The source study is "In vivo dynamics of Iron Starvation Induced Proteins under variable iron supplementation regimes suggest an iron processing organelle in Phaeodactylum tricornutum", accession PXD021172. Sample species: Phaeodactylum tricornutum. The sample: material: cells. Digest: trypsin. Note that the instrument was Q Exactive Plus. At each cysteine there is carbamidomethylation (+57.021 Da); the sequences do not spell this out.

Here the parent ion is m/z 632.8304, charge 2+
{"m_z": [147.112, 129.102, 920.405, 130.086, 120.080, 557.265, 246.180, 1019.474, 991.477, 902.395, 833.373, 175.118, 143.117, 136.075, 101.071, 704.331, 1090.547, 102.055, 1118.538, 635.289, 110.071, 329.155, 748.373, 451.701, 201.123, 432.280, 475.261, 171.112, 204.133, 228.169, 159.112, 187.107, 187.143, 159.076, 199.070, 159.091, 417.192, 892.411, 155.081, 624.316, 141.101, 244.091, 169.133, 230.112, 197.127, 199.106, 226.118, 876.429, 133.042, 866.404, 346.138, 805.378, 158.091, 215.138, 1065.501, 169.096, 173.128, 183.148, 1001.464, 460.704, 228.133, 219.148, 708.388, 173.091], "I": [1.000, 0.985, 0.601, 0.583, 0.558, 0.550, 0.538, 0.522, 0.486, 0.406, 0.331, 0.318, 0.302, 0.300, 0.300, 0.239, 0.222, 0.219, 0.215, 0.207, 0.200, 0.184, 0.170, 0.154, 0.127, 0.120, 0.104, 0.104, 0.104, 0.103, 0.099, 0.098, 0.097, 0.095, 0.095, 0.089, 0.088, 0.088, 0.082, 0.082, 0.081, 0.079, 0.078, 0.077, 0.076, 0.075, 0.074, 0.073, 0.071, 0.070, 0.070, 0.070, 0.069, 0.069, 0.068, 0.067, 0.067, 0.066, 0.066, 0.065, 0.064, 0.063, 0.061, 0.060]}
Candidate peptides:
1. RGDIDFESVVK 0.99
Elemental formula: C55H89N15O19 | Calculated mass: 1263.6459 Da | Precursor mass error: +0.3 ppm | Intensity explained: 69% | Cleavages seen: 7 of 10 | Protein: AAA+ ATPase domain-containing protein (PTTT1_LOCUS55225, A0A8J9SIG7) | Residues: 355-365 | Species: Phaeodactylum tricornutum | Observed mass: 1263.646 Da | Residues the ladder does not order: R1-D3, I4-D5
Ion assignments: 147.11 is y1; 246.18 is y2; 432.28 is y4; 708.39 is y6; 329.16 is b3; 557.27 is b5; 704.33 is b6; 833.37 is b7; 417.19 is b7^2; 920.41 is b8; 460.70 is b8^2; 1019.47 is b9; 1118.54 is b10; 129.10 is y1-H2O; 130.09 is y1-NH3; 228.17 is y2-H2O; 902.40 is b8-H2O; 451.70 is b8-H2O^2; 1001.46 is b9-H2O; 805.38 is a7; 892.41 is a8; 991.48 is a9; 1090.55 is a10; 624.32 is parent-NH3^2; 159.11 is internal SV-CO; 169.10 is internal SV-H2O; 187.11 is internal SV; 102.06 is imm(E); 120.08 is imm(F)